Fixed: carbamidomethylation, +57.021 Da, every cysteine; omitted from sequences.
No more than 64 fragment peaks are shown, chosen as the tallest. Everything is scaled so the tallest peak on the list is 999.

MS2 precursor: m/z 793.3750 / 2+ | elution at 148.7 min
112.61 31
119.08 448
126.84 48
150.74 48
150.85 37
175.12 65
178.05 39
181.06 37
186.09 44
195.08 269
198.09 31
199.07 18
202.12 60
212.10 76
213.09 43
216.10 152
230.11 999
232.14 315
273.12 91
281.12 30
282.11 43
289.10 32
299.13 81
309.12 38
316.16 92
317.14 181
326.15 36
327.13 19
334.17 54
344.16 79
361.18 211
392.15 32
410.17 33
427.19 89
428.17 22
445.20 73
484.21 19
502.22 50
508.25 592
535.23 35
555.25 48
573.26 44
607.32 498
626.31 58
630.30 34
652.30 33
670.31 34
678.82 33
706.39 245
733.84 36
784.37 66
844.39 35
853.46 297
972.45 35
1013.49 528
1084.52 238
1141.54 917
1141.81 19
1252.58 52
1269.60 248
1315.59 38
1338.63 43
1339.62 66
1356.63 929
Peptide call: TQSQGACFVVFEGR
Chance of being right: 99%
Molecular formula: C68H104N20O22S | Error: -0.0 ppm | Share of listed intensity explained: 83% | Bond coverage: 12 of 13 | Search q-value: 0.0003 | Precursor neutral mass: 1584.735 Da
Fragment matches: y1 = 175.12, int. QG = 186.09, int. QS-H2O = 198.09, a2 = 202.12, b2-H2O = 212.10, b2-NH3 = 213.09, int. QS = 216.10, b2 = 230.11, y2 = 232.14, int. SQG = 273.12, int. GAC = 289.10, b3-H2O = 299.13, b3 = 317.14, y3-NH3 = 344.16, y3 = 361.18, b4-H2O = 427.19, b4-NH3 = 428.17, b4 = 445.20, b5-H2O = 484.21, b5 = 502.22, y4 = 508.25, b6-H2O = 555.25, b6 = 573.26, y5 = 607.32, y11-H2O++ = 626.31, y12-NH3++ = 670.31, y12++ = 678.82, y6 = 706.39, y13-H2O++ = 733.84, precursor-H2O++ = 784.37, y7 = 853.46, y8 = 1013.49, y9 = 1084.52, y10 = 1141.54, y11-NH3 = 1252.58, y11 = 1269.60, y12-H2O = 1338.63, y12-NH3 = 1339.62, y12 = 1356.63

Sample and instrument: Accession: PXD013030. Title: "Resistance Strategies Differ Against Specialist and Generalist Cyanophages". The sample: organism: Synechococcus; treatment: cyanophage infection. The digestion used trypsin. Spectra were recorded on Q Exactive using HCD fragmentation.